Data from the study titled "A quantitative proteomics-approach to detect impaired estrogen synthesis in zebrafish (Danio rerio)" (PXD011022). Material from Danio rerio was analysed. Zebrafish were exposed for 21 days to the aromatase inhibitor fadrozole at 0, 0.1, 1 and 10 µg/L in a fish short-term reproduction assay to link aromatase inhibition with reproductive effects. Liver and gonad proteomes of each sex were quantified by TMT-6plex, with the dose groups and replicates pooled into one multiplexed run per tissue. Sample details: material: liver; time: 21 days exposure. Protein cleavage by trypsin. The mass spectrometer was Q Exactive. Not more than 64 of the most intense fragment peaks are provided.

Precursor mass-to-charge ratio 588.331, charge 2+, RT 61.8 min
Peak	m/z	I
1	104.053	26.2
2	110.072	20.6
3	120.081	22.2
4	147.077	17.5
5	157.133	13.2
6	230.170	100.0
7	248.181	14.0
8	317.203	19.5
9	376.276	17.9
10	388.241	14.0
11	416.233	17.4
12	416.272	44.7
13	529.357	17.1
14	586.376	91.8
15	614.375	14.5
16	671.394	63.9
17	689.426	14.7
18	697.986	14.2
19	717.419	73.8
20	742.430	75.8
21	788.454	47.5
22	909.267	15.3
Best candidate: (+229.16)-SVIGMAIGAGA (firm, 99%)
Modifications: a TMT 6/10/11-plex tag on the N-terminus
Chemical formula: C48[13C]4H91N12[15N]O15S
Theoretical neutral mass: 1174.6583 Da
Matched intensity: 60%
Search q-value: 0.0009
Protein match: Protein NDRG1a isoform X1 (ndrg1a, A0AC58HZ95)
Residues: 130-140
Precursor neutral mass: 1174.647 Da
Specificity: one end was not made by the enzyme
Annotated peaks: 104.05 M immonium, 147.08 y2, 230.17 cleaved tag, 317.20 b1, 416.27 b2, 529.36 b3, 586.38 b4, 689.43 a5, 717.42 b5, 788.45 b6